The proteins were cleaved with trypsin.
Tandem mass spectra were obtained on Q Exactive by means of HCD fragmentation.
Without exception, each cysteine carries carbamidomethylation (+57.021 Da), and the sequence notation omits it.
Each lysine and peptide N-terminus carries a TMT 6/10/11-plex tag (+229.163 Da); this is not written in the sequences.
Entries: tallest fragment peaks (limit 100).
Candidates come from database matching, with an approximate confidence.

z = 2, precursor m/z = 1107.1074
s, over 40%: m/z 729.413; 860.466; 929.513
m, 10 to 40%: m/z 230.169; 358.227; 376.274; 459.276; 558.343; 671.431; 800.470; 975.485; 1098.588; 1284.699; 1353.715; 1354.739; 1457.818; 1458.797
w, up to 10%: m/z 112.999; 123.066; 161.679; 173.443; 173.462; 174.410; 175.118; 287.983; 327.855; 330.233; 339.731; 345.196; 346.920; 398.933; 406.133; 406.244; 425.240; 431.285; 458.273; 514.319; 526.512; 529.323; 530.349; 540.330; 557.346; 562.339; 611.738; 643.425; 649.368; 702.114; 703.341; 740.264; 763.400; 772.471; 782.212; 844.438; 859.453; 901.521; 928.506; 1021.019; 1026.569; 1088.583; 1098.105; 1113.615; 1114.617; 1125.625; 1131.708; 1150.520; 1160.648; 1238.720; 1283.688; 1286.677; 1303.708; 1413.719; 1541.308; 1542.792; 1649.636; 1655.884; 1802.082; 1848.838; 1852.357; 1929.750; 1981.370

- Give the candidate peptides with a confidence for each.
  QTVIEEPVIDPNSGEK - 0.99

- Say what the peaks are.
  - y1 +K, 376.27
- y3 +GE, 562.34
- y4 +S, 649.37
- y5 +N, 763.40
- y6 +P, 860.47
- y7 +D, 975.49
- y8 +I, 1088.58
- y10 +PV, 1284.70
- y11 +E, 1413.72
- y12 +E, 1542.79
- y13 +I, 1655.88
- y15 2+ +TV, 928.51
- b1 +Q, 358.23
- b2 +T, 459.28
- b3 +V, 558.34
- b4 +I, 671.43
- b5 +E, 800.47
- b6 +E, 929.51
- b7 +P, 1026.57
- b8 +V, 1125.63
- b9 +I, 1238.72
- b3-H2O, 540.33
- a1, 330.23
- a2, 431.29
- a3, 530.35
- a5, 772.47
- a6, 901.52
- precursor-H2O 2+, 1098.11
- precursor-NH3 2+, 1098.59
- PVID internal, 425.24
- intact tag, 230.17

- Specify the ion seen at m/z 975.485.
  At m/z 975.485 the ion is y7, which denotes the last 7 residues (DPNSGEK), charge 1+.

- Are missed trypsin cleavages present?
  Zero.

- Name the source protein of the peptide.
  V-type proton ATPase subunit a3 (VHA-a3, Q8W4S4), residues 222 to 237; the same sequence is also encoded elsewhere (other genes: 3).